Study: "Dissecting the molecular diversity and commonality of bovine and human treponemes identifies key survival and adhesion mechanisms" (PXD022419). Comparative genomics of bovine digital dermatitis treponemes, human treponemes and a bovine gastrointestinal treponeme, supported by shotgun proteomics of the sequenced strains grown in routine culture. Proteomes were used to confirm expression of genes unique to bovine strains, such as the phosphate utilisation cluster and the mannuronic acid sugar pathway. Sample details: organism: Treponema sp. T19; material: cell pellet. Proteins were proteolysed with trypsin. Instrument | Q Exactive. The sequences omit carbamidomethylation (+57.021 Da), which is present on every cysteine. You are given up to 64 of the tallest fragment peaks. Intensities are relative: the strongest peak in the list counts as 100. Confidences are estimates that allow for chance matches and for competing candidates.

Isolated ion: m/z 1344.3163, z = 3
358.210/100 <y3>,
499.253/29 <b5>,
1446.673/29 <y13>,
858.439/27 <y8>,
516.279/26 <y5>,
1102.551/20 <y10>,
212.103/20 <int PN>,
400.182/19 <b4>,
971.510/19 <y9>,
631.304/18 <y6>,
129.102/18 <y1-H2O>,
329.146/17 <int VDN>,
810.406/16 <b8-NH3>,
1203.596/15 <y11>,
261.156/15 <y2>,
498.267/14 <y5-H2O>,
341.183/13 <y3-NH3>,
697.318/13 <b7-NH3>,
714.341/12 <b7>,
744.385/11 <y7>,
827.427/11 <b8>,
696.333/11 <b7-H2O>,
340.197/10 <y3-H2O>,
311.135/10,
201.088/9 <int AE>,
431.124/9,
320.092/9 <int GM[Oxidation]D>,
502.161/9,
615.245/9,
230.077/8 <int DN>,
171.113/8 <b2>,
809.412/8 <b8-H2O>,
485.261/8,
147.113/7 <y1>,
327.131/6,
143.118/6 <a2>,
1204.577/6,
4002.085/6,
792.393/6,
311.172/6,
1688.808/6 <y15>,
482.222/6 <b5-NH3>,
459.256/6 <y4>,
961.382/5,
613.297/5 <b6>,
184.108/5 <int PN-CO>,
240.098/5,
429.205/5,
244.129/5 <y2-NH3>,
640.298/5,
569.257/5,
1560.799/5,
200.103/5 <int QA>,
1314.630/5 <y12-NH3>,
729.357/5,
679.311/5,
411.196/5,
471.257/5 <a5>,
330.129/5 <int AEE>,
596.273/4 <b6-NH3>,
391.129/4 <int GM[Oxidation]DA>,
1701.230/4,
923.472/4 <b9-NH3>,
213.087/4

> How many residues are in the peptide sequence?
Length: 37 residues.

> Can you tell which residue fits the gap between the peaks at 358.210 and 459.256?
The residue matching the gap of 101.046 is threonine (T), residue mass 101.048.

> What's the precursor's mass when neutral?
That works out to 4029.927 Da: (m/z − 1.00728) × 3.

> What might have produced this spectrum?
AVDNVNTIIAEELEGM[Oxidation]DALEQAEIDQTMLNLDGTPNK
Probability: 99%
Alternatives: none in contention